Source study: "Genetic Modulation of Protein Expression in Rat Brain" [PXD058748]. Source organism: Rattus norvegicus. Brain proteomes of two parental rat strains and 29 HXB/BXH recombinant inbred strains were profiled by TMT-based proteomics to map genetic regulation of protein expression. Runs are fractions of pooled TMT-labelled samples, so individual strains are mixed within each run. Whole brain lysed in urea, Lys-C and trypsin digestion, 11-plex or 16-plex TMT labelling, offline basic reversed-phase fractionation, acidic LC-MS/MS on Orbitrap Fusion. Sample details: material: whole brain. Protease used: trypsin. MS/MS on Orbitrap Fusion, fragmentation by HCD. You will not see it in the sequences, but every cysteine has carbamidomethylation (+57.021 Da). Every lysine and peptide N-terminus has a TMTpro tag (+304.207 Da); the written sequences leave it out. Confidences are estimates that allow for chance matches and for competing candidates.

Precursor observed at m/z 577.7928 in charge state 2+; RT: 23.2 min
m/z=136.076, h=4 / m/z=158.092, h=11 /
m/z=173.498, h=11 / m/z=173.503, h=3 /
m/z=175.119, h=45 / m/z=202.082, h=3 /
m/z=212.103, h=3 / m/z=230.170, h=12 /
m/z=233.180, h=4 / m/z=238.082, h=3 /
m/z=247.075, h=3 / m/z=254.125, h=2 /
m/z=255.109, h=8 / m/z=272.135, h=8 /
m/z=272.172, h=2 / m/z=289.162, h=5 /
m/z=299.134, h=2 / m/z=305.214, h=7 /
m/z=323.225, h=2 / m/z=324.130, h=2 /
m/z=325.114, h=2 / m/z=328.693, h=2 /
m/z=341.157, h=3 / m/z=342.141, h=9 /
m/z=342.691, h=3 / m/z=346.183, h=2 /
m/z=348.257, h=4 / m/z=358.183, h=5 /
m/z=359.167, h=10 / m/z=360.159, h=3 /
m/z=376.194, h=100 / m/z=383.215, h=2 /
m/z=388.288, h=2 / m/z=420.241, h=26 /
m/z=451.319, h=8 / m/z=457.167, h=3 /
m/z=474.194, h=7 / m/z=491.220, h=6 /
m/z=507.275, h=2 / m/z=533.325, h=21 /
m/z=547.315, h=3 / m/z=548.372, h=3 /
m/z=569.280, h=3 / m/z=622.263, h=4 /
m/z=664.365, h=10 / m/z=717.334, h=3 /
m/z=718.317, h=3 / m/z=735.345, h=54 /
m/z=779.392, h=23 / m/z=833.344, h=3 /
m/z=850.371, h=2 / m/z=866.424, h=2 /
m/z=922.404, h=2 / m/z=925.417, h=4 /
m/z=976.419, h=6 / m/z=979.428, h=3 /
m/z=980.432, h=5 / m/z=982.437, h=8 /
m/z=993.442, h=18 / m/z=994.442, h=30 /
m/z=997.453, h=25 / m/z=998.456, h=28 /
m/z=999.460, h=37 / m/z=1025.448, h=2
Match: DLMDSNR (0.99)
Modifications: only the fixed ones; Molecular formula: C40[13C]7H80N12[15N]2O17S; Calculated monoisotopic mass: 1153.5722 Da; Mass error: -1.0 ppm; Explained intensity: 56%; Bond coverage: 6 of 6; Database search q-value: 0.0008; Species: Rattus norvegicus; Order not shown by the fragments: none
Annotated peaks: 158.092 [y1-NH3+] | 175.119 [y1+] | 202.082 [SN internal] | 247.075 [MD internal] | 272.135 [y2-NH3+] | 289.162 [y2+] | 305.214 [whole tag] | 358.183 [y3-H2O+] | 359.167 [y3-NH3+] | 360.159 [LMD internal] | 376.194 [y3+] | 420.241 [b1+] | 474.194 [y4-NH3+] | 491.220 [y4+] | 533.325 [b2+] | 569.280 [precursor-NH3++] | 622.263 [y5+] | 664.365 [b3+] | 717.334 [y6-H2O+] | 718.317 [y6-NH3+] | 735.345 [y6+] | 779.392 [b4+] | 866.424 [b5+]